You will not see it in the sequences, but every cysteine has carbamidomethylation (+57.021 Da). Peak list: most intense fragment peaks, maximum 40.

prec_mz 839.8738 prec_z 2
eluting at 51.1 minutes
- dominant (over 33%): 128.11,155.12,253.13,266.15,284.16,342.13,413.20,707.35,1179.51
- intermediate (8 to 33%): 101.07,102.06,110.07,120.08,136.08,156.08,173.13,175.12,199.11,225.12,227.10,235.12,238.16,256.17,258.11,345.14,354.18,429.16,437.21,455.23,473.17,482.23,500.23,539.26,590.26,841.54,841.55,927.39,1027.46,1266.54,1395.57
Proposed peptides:
1. [+42.0106]-LQESPEDMPAGQTPH (99%)
Modifications: acetylation on the N-terminus | Precursor mass error: +1.5 ppm | Matched intensity: 75% | Bonds covered: 8 of 14 | Organism: Homo sapiens | Measured neutral mass: 1677.733 Da | Residues whose order the peaks leave open: L1-Q2, P5-M8, P9-A10, G11-Q12
Ions assigned:
707.35  y7
128.11  a1
284.16  b2
266.15  b2-H2O
1179.51  y11
413.20  b3
253.13  y2
342.13  internal PED
354.18  y3
156.08  y1
539.26  y5
500.23  b4
110.07  H immonium
1266.54  y12
455.23  internal PAGQT
258.11  internal QE
235.12  y2-H2O
429.16  internal SPED
473.17  internal PEDM
101.07  Q immonium
256.17  a2
227.10  internal PE
590.26  y11^2
102.06  E immonium
199.11  internal TP
345.14  internal QES

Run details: Organism of origin: Homo sapiens. The sample: strain: SH-SY5Y; material: cells; genotype: tetracycline-inducible TrkA expression, induced; treatment: NGF, unstimulated control (SILAC mix); method: Q Exactive, triple SILAC labelling; extract: whole proteome, fractionated; silac time points: 0, 24, 48 h; fraction: F3. Fragmentation type: HCD.